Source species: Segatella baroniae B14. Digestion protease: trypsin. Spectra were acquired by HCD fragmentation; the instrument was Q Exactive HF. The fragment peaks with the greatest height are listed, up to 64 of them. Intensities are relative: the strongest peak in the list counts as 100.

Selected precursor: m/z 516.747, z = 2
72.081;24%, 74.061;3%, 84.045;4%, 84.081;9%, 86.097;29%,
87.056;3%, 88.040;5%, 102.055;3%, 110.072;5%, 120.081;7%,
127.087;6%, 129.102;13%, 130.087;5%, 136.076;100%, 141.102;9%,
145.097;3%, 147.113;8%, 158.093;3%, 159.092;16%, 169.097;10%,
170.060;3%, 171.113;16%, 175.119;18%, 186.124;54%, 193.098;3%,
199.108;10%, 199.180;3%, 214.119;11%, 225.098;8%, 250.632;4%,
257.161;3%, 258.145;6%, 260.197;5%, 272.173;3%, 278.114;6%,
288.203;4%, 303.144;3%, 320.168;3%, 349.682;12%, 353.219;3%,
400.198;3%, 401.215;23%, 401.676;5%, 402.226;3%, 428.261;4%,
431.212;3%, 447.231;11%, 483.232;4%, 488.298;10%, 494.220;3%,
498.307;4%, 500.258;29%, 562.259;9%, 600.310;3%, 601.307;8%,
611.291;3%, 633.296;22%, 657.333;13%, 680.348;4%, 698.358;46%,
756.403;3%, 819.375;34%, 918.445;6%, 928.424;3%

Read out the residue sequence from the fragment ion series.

The precursor ion at m/z 516.747 carries charge 2+, so its neutral mass is 1031.479 Da.

y series (read from the C-terminus; start 19.018, water plus a proton):
y1 175.119: +156.101 = R
y ion 447.231: +272.112 = a stretch of undetermined residues
y ion 562.259: +115.028 = D
y ion 633.296: +71.037 = A
y ion 819.375: +186.079 = W
y ion 918.445: +99.070 = V
From the final y ion to the full peptide (MH+): 114.04 = N

b fragments, read from the N-terminus, starting with one proton (1.007):
b2 214.119: +213.112 = a gap that could be G + R, or N + V
b3 400.198: +186.079 = W

Combined: NVWAD<272.112>R. These steps give only the mass of each gap.

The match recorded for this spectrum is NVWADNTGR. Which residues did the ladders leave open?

272.112 Da is NTG, whose residues add up to 272.112.
Its calculated mass is 1031.478 Da, and the precursor gives 1031.479.

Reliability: 0.99
Peak identities:
- imm V, 72.081
- imm T, 74.061
- a1, 87.056
- imm D, 88.040
- y1-NH3, 158.093
- imm W, 159.092
- y1, 175.119
- a2, 186.124
- b2, 214.119
- b3, 400.198
- y7-NH3++, 401.676
- y4, 447.231
- y5, 562.259
- y6, 633.296
- y7, 819.375
- y8, 918.445